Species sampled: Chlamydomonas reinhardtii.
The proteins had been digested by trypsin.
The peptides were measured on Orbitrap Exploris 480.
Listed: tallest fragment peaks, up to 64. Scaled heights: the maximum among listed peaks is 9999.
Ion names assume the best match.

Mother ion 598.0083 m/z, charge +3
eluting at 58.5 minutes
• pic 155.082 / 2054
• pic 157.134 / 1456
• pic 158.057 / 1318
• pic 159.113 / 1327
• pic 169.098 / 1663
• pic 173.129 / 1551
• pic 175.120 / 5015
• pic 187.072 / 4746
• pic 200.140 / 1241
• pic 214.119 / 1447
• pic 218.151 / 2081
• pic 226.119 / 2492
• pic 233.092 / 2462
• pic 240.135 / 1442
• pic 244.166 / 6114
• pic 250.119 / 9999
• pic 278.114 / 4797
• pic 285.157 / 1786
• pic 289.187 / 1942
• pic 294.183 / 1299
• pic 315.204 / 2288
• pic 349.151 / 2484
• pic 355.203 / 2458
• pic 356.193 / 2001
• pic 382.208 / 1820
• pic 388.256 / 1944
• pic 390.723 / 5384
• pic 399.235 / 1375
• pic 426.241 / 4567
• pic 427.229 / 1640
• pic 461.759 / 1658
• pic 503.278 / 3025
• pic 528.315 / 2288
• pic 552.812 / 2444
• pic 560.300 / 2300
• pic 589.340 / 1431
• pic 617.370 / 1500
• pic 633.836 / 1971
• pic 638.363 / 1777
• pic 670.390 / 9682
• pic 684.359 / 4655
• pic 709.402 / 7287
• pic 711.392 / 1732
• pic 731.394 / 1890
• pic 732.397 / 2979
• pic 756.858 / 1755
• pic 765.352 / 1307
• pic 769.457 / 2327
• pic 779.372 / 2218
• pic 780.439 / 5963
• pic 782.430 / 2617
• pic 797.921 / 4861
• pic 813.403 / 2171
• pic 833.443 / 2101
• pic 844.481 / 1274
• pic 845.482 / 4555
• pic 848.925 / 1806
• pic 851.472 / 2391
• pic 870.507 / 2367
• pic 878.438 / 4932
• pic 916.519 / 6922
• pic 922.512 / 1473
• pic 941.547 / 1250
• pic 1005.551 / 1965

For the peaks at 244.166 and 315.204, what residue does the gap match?
The difference is 71.038, which corresponds to alanine (A), residue mass 71.037.

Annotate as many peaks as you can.
y2 +PK: 244.166
y3 +A: 315.204
y6 +AAA: 528.315
y8 +AA: 670.390
y9 +V: 769.457
y10 +T: 870.507
y11 +A: 941.547
b5: 399.235
b8 +PAA: 638.363
b9 +A: 709.402
b9++: 355.203
b10 +A: 780.439
b10++: 390.723
b11 +A: 851.472
b11++: 426.241
b12 +A: 922.512
b12++: 461.759
b5-NH3: 382.208
b6-NH3++: 240.135
b13-H2O: 1005.551
b13-H2O++: 503.278
b14-H2O++: 552.812
internal-AAA: 214.119
internal-AAAA: 285.157

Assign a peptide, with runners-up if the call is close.
AGAAKPAAAAAATVAAAAAAPK (confidence 99%)

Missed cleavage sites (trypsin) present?
Missed cleavages: none.

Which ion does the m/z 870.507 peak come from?
The m/z 870.507 peak is y10, meaning the last 10 residues (TVAAAAAAPK), charge 1+.

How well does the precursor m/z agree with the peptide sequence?
Since the calculated m/z is 598.0074, the error works out to +1.6 ppm.

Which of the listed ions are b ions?
b5, b8, b9, b10, b11 and b12.